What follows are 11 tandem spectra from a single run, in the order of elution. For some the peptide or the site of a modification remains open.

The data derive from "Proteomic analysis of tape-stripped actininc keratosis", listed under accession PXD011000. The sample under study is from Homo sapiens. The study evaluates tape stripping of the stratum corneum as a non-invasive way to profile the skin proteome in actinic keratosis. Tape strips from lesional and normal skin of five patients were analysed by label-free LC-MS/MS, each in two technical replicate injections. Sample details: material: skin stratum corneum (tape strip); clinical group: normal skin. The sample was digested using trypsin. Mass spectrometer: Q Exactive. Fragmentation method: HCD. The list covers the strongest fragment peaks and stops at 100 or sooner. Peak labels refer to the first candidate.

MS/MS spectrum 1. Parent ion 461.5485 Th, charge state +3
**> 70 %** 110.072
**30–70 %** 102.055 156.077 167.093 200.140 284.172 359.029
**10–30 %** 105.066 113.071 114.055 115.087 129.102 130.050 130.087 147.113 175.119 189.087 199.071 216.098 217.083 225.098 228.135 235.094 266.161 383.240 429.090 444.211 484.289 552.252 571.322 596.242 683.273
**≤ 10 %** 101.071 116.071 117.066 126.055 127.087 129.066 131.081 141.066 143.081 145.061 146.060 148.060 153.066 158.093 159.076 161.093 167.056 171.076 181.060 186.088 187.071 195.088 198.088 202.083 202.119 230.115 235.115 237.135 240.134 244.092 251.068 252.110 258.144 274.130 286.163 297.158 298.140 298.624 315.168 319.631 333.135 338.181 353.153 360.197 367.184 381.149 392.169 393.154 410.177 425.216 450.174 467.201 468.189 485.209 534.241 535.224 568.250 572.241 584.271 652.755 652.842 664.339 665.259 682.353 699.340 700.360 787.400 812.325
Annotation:
Imm-Q	101.071
Imm-E	102.055
Imm-H	110.072
y1-H2O	129.102
y1-NH3	130.087
y1	147.113
b2-H2O	198.088
b2-NH3	199.071
b2	216.098
b4-H2O^2	225.098
y2-H2O	266.161
y2	284.172
y5^2	286.163
b5^2	298.624
b6-H2O^2	333.135
internal-TVH	338.181
internal-H(cam)GE	381.149
y3	383.240
b3-H2O	392.169
b3-NH3	393.154
b3	410.177
internal-STVH	425.216
b8^2	450.174
b4	467.201
y4	484.289
a5	568.250
y5	571.322
y10^2	584.271
b5	596.242
b6-H2O	665.259
y6-H2O	682.353
b6	683.273
y6	700.360
y7	787.400
b7	812.325
Candidate sequences:
- SQH(cam)GESESTVHK (fair)

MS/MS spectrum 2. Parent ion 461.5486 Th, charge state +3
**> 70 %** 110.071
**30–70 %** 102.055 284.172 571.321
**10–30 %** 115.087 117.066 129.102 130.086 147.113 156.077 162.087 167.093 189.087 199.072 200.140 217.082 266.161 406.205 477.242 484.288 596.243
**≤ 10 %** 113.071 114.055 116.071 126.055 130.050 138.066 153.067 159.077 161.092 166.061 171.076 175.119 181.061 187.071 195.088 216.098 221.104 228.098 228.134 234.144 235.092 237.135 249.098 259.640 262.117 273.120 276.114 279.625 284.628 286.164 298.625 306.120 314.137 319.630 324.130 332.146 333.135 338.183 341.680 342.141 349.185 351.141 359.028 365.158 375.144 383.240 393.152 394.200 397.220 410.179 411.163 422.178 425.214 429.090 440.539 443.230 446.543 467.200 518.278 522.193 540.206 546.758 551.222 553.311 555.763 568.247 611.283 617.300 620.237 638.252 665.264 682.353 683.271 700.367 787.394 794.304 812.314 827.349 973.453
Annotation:
Imm-E	102.055
Imm-H	110.071
a1	117.066
y1-H2O	129.102
y1-NH3	130.086
y1	147.113
internal-GE-CO	159.077
internal-ST-CO	161.092
internal-HG-CO	167.093
internal-ST-H2O	171.076
internal-GE	187.071
internal-ST	189.087
internal-HG	195.088
internal-ES-H2O	199.072
internal-ES	217.082
internal-VH	237.135
y2-H2O	266.161
b2	273.120
y2	284.172
y5^2	286.164
b5^2	298.625
internal-HGE-H2O	306.120
internal-HGE	324.130
b6-H2O^2	333.135
internal-TVH	338.183
y6-H2O^2	341.680
b6^2	342.141
y3	383.240
b3-NH3	393.152
y7^2	394.200
b3	410.179
internal-HGES	411.163
internal-STVH	425.214
b4	467.200
y4	484.288
y10-H2O^2	546.758
y5-H2O	553.311
y10^2	555.763
a5	568.247
y5	571.321
b5	596.243
y11-NH3^2	611.283
b6-H2O	665.264
y6-H2O	682.353
b6	683.271
y6	700.367
y7	787.394
b7-H2O	794.304
b7	812.314
y9	973.453
Candidate sequences:
- (cam)-SQHGESESTVHK (fair)

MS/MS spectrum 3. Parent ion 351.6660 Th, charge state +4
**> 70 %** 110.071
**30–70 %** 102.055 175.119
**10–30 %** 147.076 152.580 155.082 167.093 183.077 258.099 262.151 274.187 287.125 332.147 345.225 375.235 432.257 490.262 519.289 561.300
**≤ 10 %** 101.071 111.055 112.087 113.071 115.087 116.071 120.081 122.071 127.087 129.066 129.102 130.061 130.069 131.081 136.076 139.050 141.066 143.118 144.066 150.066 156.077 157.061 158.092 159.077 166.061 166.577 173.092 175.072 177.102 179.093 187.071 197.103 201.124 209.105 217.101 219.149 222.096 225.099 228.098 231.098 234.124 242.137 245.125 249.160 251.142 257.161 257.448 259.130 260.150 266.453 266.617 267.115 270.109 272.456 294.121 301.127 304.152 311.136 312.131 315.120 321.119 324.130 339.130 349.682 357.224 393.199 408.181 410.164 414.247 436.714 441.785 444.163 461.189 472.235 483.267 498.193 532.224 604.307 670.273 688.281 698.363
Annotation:
Imm-E	102.055
Imm-H	110.071
Imm-R-NH3	112.087
internal-AS-CO	131.081
internal-AS-H2O	141.066
internal-SS-CO	147.076
internal-SS-H2O	157.061
y1-NH3	158.092
internal-AS	159.077
b2^2	166.577
a1	167.093
internal-SS	175.072
y1	175.119
internal-AD	187.071
internal-SH-CO	197.103
internal-IS	201.124
internal-HA	209.105
b3-H2O^2	222.096
internal-SH	225.099
b3^2	231.098
y2-NH3	245.125
y2	262.151
b4^2	266.617
internal-SSH-H2O	294.121
b5-H2O^2	301.127
a2	304.152
internal-SSH	312.131
internal-HAD	324.130
b2	332.147
y6^2	349.682
y3-H2O	357.224
y3	375.235
y7^2	393.199
y8^2	436.714
b3	461.189
y9^2	472.235
y4	490.262
b4	532.224
y5	561.300
b6-H2O	688.281
y6	698.363
Candidate sequences:
- (cam)-HHEASSHADISR (speculative)
- HH(cam)EASSHADISR (speculative)
- H(cam)HEASSHADISR (speculative)
The peaks do not settle the modification site.

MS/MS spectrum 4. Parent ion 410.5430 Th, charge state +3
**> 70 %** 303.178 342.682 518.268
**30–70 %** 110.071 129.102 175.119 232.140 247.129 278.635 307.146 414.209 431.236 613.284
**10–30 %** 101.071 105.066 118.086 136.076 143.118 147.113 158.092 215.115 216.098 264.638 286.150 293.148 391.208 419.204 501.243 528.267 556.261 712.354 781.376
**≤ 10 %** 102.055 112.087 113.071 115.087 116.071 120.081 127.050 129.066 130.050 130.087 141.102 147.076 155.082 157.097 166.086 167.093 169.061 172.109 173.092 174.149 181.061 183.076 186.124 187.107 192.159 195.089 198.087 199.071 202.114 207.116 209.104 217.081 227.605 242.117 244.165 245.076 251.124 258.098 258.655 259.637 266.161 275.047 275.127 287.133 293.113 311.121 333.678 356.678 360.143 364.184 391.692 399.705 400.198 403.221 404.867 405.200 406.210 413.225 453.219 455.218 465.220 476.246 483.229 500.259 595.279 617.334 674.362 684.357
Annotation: no ion series assigned
Candidate sequences: unassigned

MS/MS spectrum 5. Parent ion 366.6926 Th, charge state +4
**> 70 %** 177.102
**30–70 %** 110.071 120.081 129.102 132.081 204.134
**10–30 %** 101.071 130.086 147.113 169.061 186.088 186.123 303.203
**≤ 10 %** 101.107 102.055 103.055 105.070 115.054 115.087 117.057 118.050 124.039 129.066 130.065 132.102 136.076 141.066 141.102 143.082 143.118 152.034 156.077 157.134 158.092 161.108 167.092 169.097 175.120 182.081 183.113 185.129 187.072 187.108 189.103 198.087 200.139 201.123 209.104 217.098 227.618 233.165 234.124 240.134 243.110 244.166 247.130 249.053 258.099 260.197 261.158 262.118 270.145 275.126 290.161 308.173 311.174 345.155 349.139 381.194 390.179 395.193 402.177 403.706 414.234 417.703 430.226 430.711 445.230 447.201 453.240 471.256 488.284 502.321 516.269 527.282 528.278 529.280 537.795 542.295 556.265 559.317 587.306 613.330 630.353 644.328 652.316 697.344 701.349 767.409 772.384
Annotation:
Imm-Q	101.071
Imm-K	101.107
Imm-H	110.071
internal-AA-CO	115.087
Imm-F	120.081
internal-AG	129.066
y1-H2O	129.102
y1-NH3	130.086
internal-AA	143.082
y1	147.113
internal-GQ-CO	158.092
a1	177.102
internal-GQ	186.088
y2-H2O	186.123
y2-NH3	187.108
y2	204.134
internal-HA	209.104
a2	234.124
internal-GQG	243.110
internal-HH-CO	247.130
b2	262.118
internal-HH	275.126
y3	303.203
internal-GIH	308.173
b3	390.179
y4-NH3	414.234
b7^2	417.703
internal-GIHH	445.230
b4	447.201
y5-NH3	471.256
y5	488.284
y11-NH3^2	529.280
y11^2	537.795
y6-NH3	542.295
y6	559.317
y7-NH3	613.330
y7	630.353
b6	697.344
y8	767.409
Candidate sequences:
- (cam)-FGQGIHHAAGQVGK (fair)

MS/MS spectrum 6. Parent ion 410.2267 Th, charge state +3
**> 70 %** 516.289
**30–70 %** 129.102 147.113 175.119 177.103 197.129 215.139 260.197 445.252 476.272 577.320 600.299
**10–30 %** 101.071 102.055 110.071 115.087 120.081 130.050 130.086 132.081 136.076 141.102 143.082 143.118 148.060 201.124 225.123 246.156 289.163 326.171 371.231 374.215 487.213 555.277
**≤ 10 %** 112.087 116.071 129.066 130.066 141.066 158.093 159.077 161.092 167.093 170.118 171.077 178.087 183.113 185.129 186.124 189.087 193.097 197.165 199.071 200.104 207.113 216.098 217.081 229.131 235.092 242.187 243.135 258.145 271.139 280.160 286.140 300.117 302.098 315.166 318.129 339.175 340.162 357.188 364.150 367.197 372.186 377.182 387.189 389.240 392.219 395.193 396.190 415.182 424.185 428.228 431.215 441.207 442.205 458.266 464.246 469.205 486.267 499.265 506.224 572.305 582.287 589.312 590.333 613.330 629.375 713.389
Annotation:
Imm-Q	101.071
Imm-R-NH3	112.087
y1-NH3	158.093
y1	175.119
b3-NH3^2	178.087
y2-NH3	229.131
y2	246.156
internal-AAQ	271.139
internal-GDL	286.140
b2	315.166
b3	372.186
y3	374.215
b8^2	428.228
y4	445.252
b4-H2O	469.205
b4	487.213
y5-NH3	499.265
y5	516.289
a5	572.305
b5-H2O	582.287
b5	600.299
y6	629.375
b6	713.389
Candidate sequences:
- KE(cam)GDLIAAQAR (tentative)
- KEGD(cam)LIAAQAR (speculative)
- (cam)-KEGDLIAAQAR (speculative)
The peaks do not settle the modification site.

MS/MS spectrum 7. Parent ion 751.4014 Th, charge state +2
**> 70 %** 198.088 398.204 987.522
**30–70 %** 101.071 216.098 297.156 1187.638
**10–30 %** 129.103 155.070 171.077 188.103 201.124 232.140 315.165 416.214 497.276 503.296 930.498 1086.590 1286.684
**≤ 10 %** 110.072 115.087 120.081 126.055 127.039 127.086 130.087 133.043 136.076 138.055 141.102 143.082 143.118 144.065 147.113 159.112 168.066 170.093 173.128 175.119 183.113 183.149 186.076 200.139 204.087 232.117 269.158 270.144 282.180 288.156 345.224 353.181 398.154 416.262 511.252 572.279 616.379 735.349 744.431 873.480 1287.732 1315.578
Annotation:
a1	101.071
internal-VT-CO	173.128
y1	175.119
internal-VT-H2O	183.113
a2	188.103
b2-H2O	198.088
internal-VT	201.124
b2	216.098
y2	232.140
internal-SVT-H2O	270.144
internal-SVT	288.156
b3-H2O	297.156
b3	315.165
y3	345.224
b4-H2O	398.204
b4	416.214
y4	416.262
b5-H2O	497.276
y5	503.296
y6	616.379
y7	744.431
y8	873.480
y9	930.498
y10	987.522
y11	1086.590
y12	1187.638
Candidate sequences:
- (cam)-ASVTVGGEQISAIGR (fair)

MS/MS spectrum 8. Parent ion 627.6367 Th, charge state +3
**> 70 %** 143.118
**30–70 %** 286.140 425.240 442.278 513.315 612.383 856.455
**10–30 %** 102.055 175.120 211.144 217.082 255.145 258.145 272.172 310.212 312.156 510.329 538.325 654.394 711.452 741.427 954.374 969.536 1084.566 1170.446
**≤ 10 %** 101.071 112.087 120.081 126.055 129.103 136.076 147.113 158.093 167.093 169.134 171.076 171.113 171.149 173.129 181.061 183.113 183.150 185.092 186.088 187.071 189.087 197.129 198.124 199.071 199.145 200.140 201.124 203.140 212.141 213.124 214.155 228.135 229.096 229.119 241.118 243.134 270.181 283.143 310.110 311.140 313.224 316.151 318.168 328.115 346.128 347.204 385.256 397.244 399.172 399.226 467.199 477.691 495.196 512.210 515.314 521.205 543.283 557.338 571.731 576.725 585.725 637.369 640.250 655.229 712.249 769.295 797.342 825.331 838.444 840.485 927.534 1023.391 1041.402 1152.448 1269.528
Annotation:
Imm-Q	101.071
Imm-E	102.055
Imm-R-NH3	112.087
a2	158.093
y1	175.120
b2	186.088
internal-VAG	228.135
y2-NH3	255.145
internal-VVA	270.181
y2	272.172
internal-SEV	316.151
b5^2	328.115
internal-ESE	346.128
y3	385.256
internal-EVVA	399.226
y4	442.278
a4	467.199
b8^2	477.691
b4	495.196
y5	513.315
b9^2	521.205
b10-H2O^2	576.725
b10^2	585.725
y6	612.383
b5	655.229
y7	711.452
b6	712.249
a7	797.342
b7	825.331
y8	840.485
y9	927.534
b8	954.374
b9-H2O	1023.391
b9	1041.402
b10-H2O	1152.448
b10	1170.446
b11	1269.528
Candidate sequences:
- GQDH(cam)C(cam)GIESEVVAGIPR (tentative)
- (cam)-GQDHC(cam)GIESEVVAGIPR (speculative)
- GQD(cam)HC(cam)GIESEVVAGIPR (speculative)
The peaks do not settle the modification site.

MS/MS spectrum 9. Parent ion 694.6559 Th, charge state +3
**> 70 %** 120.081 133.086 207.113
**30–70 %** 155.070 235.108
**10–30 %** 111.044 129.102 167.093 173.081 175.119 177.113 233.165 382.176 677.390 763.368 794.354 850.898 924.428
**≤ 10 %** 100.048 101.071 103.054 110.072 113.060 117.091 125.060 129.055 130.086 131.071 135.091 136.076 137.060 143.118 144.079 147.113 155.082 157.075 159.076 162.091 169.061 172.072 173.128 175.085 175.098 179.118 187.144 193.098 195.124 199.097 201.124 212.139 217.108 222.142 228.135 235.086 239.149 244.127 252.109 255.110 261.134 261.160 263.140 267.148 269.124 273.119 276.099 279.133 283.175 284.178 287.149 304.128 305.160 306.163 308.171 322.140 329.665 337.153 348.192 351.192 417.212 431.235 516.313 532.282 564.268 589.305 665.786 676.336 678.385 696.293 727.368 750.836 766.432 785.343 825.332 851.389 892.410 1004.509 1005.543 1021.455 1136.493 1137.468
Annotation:
Imm-Q	101.071
Imm-H	110.072
Imm-F	120.081
internal-GT	159.076
internal-IS-CO	173.128
y1	175.119
internal-IS	201.124
a2	207.113
internal-FI-CO	233.165
b2	235.108
internal-GH(cam)	252.109
internal-FI	261.160
y7-H2O^2	329.665
internal-FIS	348.192
b3	382.176
y4	431.235
y5	532.282
y6	589.305
y12^2	665.786
y7	676.336
y14^2	750.836
y8	763.368
y15-H2O^2	785.343
y15^2	794.354
y16^2	850.898
y9	892.410
y17^2	924.428
y10	1021.455
y11	1136.493
Candidate sequences:
- SFFISLGH(cam)DEESSGTGAQR (fair)

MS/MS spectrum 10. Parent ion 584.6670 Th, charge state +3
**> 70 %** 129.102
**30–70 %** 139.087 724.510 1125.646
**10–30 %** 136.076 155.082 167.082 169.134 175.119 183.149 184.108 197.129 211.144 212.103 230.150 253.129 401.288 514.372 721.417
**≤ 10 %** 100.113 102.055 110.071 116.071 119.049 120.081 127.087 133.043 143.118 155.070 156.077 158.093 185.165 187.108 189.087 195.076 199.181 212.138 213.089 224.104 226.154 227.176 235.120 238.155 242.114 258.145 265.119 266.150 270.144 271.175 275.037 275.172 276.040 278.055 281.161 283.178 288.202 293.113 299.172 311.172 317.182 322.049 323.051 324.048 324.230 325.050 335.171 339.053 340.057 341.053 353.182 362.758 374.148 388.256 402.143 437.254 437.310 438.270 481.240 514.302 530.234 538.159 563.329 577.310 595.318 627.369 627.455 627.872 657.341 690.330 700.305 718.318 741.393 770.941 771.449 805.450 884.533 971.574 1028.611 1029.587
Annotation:
Imm-C(cam)	133.043
y1-NH3	158.093
y1	175.119
a2	184.108
b2	212.103
internal-PGS-H2O	224.104
internal-PGS	242.114
y2-NH3	271.175
a3	283.178
y2	288.202
internal-STK-H2O	299.172
b3	311.172
internal-STK	317.182
internal-PII	324.230
y6^2	362.758
y3	401.288
internal-PGSC(cam)	402.143
internal-PIIL	437.310
b5-H2O	481.240
y14^3	514.302
y4	514.372
y10^2	563.329
y11^2	627.369
y5	627.455
y13^2	721.417
y6	724.510
y14^2	770.941
y14^2+i	771.449
y7	884.533
y8	971.574
y10	1125.646
Candidate sequences:
- (cam)-GPVSTKPGSC(cam)PIILIR (fair)

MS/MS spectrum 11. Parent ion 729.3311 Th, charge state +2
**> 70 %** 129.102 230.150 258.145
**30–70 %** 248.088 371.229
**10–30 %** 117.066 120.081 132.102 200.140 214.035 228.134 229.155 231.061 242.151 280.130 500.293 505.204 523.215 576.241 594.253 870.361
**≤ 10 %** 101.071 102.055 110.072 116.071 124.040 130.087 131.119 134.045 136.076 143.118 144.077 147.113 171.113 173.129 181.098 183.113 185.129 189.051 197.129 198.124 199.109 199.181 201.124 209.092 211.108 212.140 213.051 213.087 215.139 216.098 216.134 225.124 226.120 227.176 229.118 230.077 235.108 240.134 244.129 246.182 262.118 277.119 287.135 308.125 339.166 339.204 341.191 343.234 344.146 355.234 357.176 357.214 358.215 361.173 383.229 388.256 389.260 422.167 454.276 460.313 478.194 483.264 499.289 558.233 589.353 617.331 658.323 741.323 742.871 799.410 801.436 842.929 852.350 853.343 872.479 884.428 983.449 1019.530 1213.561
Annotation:
Imm-E	102.055
a1	117.066
Imm-F	120.081
y1	134.045
Imm-Y	136.076
y2-H2O	230.077
y2-NH3	231.061
y2	248.088
a2	280.130
internal-NTA	287.135
b2	308.125
internal-ELN-H2O	339.166
y3-NH3	344.146
internal-ELN	357.176
y3	361.173
b3	422.167
b4-H2O	505.204
b4	523.215
b5-H2O	576.241
b5	594.253
b6	741.323
b7-H2O	852.350
b7-NH3	853.343
b7	870.361
b8	983.449
Candidate sequences:
- (cam)-SYNTAFELNIND (fair)